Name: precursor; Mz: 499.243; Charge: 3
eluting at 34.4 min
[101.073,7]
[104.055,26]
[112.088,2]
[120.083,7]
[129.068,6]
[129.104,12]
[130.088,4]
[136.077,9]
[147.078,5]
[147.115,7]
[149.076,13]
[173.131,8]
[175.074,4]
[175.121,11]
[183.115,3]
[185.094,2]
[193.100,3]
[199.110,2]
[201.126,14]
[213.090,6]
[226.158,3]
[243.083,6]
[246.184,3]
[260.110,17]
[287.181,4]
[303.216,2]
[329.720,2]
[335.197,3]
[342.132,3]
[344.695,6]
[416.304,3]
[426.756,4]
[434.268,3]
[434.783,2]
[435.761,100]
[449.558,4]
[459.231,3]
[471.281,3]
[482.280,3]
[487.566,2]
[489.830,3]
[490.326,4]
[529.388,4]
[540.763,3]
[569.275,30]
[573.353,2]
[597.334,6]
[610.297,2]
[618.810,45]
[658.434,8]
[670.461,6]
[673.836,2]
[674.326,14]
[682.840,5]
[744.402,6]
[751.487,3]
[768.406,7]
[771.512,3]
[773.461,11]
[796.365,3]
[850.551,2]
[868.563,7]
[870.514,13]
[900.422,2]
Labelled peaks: 175.121 (y1), 573.353 (y4), 287.181 (y4^2+), 344.695 (y5^2+), 459.231 (y7^2+), 540.763 (y8^2+), 569.275 (y9^2+), 618.810 (y10^2+), 682.840 (y11^2+), 260.110 (b2), 900.422 (y7-NH3), 610.297 (y10-NH3^2+), 673.836 (y11-H2O^2+), 674.326 (y11-NH3^2+), 243.083 (b2-NH3), 101.073 (imm Q), 104.055 (imm M), 112.088 (imm R-NH3), 136.077 (imm Y)
Suggested sequence: MQVGYNDDEIRR [0.99]
Mods: none
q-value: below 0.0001
Precursor neutral mass: 1494.707 Da
Order not shown by the fragments: N6-D7, E9-R11
Another precursor seems to contribute: KPTPITIVK, 2+, precursor 498.83. Ions: 147.115 (y1), 226.158 (b2), 246.184 (y2), 670.461 (y6), 771.512 (y7), 850.551 (b8), 868.563 (y8)

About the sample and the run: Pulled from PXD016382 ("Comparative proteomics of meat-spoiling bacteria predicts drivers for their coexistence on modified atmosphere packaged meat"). Experimental condition: material: bacterial cells; medium: meat simulation medium; time: exponential growth phase. Protease for the digest: trypsin. Measured on Q Exactive HF-X (HCD).